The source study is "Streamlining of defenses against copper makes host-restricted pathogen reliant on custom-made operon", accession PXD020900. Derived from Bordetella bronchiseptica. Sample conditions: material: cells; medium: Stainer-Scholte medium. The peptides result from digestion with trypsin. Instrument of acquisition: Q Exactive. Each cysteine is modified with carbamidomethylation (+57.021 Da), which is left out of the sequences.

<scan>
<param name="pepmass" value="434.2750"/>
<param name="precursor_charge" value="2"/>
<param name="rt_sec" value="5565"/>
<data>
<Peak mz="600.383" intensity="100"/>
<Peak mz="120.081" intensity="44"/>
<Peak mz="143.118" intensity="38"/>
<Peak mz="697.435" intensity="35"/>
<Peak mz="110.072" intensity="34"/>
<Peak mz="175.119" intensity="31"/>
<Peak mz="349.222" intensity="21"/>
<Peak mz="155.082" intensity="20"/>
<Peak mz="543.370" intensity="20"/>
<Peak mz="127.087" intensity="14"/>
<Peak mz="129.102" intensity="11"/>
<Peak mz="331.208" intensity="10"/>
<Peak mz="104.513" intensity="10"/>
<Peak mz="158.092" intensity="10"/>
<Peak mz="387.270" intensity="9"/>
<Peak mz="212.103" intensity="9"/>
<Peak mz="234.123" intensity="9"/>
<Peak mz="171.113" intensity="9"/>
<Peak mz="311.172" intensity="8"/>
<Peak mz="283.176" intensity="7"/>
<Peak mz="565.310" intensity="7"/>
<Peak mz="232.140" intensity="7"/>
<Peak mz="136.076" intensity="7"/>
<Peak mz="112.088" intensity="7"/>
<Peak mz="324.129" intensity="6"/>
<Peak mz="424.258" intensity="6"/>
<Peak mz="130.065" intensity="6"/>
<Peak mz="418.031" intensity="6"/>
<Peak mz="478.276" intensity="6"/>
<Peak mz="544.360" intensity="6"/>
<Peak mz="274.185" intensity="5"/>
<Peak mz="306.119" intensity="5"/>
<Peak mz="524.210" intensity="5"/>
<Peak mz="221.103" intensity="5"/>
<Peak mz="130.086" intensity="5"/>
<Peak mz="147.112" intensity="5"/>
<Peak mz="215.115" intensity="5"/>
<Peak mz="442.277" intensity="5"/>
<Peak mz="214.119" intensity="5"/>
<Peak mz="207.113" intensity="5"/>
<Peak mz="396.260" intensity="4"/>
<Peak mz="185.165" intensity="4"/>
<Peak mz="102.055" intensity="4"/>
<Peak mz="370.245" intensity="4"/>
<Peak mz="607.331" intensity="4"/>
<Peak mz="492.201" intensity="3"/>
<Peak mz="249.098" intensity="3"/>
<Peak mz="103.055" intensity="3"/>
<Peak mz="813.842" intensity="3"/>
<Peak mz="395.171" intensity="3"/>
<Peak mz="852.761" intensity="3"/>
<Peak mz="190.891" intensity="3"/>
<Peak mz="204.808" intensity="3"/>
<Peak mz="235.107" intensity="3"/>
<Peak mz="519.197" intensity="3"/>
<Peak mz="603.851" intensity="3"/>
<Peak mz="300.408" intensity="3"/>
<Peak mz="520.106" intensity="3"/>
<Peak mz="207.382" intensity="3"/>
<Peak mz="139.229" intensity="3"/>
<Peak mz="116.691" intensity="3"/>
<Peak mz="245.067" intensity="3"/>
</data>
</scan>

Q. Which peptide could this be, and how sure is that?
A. AVPGGVLVR
Chance of being right: 0.99

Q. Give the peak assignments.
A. R-NH3 immonium (112.088); int PG-CO (127.087); a2+ (143.118); int PG (155.082); y1-NH3+ (158.092); b2+ (171.113); y1+ (175.119); int PGG (212.103); int GGV (214.119); y2+ (274.185); int VPGG (311.172); y7++ (349.222); y3-NH3+ (370.245); y3+ (387.270); int PGGVL (424.258); y6+ (600.383); y7+ (697.435)
Likely interfering peptide: GEHAEITSFVGR, 3+, precursor 434.89. Ions: y2+ (232.140); b3+ (324.129); y3+ (331.208); y4+ (478.276); b5+ (524.210); y5+ (565.310)